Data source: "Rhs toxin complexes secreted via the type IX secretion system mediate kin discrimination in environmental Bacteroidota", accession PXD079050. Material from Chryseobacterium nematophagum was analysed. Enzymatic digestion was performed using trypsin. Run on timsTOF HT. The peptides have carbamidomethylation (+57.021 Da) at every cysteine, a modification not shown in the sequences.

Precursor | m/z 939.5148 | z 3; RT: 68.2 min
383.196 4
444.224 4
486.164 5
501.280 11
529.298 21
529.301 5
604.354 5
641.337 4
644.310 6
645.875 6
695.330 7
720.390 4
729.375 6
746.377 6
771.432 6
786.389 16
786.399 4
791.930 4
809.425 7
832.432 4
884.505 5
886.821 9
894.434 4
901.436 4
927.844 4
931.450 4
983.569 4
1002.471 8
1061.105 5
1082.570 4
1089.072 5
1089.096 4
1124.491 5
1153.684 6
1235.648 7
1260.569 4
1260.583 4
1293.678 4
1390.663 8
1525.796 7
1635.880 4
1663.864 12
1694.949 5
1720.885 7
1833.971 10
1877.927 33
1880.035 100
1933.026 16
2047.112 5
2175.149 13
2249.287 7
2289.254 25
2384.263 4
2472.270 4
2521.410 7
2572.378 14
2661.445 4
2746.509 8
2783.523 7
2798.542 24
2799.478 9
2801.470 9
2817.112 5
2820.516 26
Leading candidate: ASHSGQKLELALGFSHGIVLELPGEVK
Est. probability: 0.99
Calculated mass: 2815.5232 Da
Precursor error: -0.2 ppm
Explained intensity: 26%
Backbone bonds with an ion: 15 of 26
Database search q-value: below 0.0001
Source protein: Large ribosomal subunit protein uL6 (rplF, A0A3M7TEP5)
Neutral mass: 2815.523 Da
Fragment assignments: 529.30 -> y5, 645.88 -> y12 2+, 720.39 -> b14 2+, 771.43 -> y7, 809.43 -> b8, 832.43 -> b16 2+, 884.51 -> y8, 886.82 -> y25 3+, 983.57 -> y9, 1061.11 -> y20 2+, 1153.68 -> y11, 1663.86 -> b16, 1694.95 -> y16, 1720.89 -> b17, 1833.97 -> b18, 1933.03 -> b19, 2175.15 -> b21, 2249.29 -> y21, 2521.41 -> y24